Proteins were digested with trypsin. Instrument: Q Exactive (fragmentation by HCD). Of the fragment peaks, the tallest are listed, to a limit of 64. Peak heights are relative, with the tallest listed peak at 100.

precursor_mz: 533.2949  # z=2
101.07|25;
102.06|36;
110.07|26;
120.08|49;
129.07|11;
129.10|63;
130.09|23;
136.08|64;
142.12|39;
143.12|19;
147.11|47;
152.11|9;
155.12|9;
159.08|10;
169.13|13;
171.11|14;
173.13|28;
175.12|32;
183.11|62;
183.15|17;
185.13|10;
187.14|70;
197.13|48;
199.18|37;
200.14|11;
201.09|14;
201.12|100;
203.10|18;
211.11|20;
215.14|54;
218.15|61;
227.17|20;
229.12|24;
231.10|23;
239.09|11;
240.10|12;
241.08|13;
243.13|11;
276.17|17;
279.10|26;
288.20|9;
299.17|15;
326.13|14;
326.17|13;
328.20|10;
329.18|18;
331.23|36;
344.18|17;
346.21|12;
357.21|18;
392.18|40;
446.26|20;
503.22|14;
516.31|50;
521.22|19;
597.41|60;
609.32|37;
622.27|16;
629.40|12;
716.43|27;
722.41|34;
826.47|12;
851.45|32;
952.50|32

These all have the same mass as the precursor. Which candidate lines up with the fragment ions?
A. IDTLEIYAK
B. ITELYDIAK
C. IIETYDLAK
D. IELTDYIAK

Candidate B.

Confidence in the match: 0.99
Peak labels: 102.06 (imm(E)), 129.10 (y1-H2O), 130.09 (y1-NH3), 136.08 (imm(Y)), 147.11 (y1), 187.14 (a2), 197.13 (b2-H2O), 200.14 (y2-H2O), 201.12 (y2-NH3), 215.14 (b2), 218.15 (y2), 326.17 (b3-H2O), 331.23 (y3), 344.18 (b3), 392.18 (internal-LYD), 446.26 (y4), 521.22 (internal-ELYD), 609.32 (y5), 722.41 (y6), 851.45 (y7), 952.50 (y8)